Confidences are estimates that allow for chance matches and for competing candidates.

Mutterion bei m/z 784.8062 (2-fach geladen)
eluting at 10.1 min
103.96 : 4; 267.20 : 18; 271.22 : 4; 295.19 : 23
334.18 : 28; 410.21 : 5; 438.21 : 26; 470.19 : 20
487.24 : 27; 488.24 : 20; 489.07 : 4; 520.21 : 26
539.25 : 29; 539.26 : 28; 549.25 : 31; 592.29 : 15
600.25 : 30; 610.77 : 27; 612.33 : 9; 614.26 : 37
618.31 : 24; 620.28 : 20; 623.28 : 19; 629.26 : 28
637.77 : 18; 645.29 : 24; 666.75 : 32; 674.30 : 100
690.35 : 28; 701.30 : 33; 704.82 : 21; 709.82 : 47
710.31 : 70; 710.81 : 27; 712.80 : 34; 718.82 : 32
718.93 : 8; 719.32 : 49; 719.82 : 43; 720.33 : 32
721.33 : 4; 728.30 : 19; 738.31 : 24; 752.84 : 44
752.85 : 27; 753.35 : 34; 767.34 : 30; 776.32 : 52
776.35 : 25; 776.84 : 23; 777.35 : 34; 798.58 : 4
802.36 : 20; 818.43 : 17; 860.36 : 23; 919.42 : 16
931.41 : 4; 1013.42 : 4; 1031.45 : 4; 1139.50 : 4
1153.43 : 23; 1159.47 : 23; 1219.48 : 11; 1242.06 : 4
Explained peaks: 674.30: y6; 718.82: b12++; 767.34: b6; 600.25: y5-NH3; 539.25: b4; 295.19: b2; 1159.47: y10; 802.36: y7; 267.20: a2; 637.77: y11++; 1219.48: b10-NH3; 410.21: b3; 1013.42: y9-NH3
Rank 1: FFDENNQGHM(ox)AEN, 98%
PTMs: oxidation on M10 | Molecular formula: C65H89N19O25S | Error: -1.2 ppm | Share of listed intensity explained: 22% | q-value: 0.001 | From protein: Uncharacterized protein ANR2 (ANR2, P36090) | Location: 185-197 | Species: Saccharomyces cerevisiae

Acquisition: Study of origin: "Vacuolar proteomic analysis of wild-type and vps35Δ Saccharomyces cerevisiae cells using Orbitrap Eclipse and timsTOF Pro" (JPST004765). Sample: Saccharomyces cerevisiae. Sample details: strain: BY4741; material: isolated vacuoles; genotype: wild type; time: stationary phase. enzyme=trypsin. Fragment masses are of low resolution, good to about 0.5 m/z.